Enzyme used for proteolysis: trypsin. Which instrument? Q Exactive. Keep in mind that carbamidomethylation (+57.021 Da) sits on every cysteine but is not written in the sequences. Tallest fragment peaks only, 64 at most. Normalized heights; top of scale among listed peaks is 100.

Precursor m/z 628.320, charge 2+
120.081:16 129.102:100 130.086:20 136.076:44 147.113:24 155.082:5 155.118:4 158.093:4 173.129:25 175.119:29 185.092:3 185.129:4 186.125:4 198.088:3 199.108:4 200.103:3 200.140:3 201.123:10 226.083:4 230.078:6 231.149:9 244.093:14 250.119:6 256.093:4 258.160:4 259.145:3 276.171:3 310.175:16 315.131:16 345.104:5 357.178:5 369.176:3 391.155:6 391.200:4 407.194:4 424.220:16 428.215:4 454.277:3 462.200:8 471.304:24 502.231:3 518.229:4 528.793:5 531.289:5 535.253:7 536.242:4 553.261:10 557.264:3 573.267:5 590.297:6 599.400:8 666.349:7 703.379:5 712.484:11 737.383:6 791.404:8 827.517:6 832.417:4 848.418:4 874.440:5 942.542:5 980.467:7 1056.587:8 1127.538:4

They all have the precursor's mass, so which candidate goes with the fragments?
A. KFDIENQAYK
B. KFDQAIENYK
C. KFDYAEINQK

Best fit: B
Matched b and y fragment ions: 6 for A, 13 for B and 5 for C.

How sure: 99%
Assigned peaks: F immonium at 120.081 | y1-18 at 129.102 | y1-17 at 130.086 | Y immonium at 136.076 | y1 at 147.113 | b2-18 at 258.160 | b2-17 at 259.145 | b2 at 276.171 | y2 at 310.175 | internal DQA at 315.131 | internal IEN at 357.178 | b3 at 391.200 | y3-17 at 407.194 | y3 at 424.220 | internal DQAI at 428.215 | internal FDQA at 462.200 | b4-17 at 502.231 | y4-18 at 535.253 | y4-17 at 536.242 | y4 at 553.261 | b5-17 at 573.267 | b5 at 590.297 | y5 at 666.349 | b6 at 703.379 | y6 at 737.383 | b7 at 832.417 | y7-17 at 848.418 | y8 at 980.467 | y9 at 1127.538